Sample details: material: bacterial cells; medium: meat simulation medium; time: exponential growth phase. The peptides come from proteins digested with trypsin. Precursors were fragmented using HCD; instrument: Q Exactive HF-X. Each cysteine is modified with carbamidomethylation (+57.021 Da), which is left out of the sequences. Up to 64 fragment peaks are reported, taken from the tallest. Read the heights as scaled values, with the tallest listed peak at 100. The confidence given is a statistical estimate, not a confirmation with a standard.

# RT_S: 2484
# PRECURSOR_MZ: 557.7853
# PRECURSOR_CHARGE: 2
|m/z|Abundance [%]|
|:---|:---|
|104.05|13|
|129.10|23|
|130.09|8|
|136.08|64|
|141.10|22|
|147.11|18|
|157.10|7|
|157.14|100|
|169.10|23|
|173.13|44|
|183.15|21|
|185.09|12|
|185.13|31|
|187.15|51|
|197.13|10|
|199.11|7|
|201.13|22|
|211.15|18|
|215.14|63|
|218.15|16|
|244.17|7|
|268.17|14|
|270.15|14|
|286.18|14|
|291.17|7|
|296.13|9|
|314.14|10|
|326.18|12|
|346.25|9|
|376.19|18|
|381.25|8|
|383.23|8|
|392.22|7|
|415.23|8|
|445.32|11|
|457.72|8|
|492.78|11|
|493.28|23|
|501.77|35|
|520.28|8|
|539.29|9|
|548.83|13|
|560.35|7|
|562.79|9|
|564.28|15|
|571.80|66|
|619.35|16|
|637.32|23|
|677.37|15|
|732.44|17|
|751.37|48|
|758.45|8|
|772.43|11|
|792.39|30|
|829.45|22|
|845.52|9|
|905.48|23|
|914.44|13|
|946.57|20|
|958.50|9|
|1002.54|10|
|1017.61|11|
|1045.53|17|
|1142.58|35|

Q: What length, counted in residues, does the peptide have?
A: 10 amino acid residues.

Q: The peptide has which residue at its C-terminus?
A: Lysine, K.

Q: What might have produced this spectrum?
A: SLYPDTFSGK [90%]

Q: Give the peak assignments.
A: 136.08 [Imm-Y], 751.37 [y7], 173.13 [a2], 129.10 [y1-H2O], 201.13 [b2], 147.11 [y1], 376.19 [y7^2+], 270.15 [y5^2+], 914.44 [y8], 314.14 [PDT internal], 296.13 [PDT-H2O internal], 539.29 [y5], 457.72 [y8^2+], 130.09 [y1-NH3], 291.17 [y3]
Probable co-eluting peptide: IPLDLSTNSR/2 at m/z 558.32, with 211.15 [b2], 564.28 [y5], 677.37 [y6], 792.39 [y7], 905.48 [y8], 1002.54 [y9]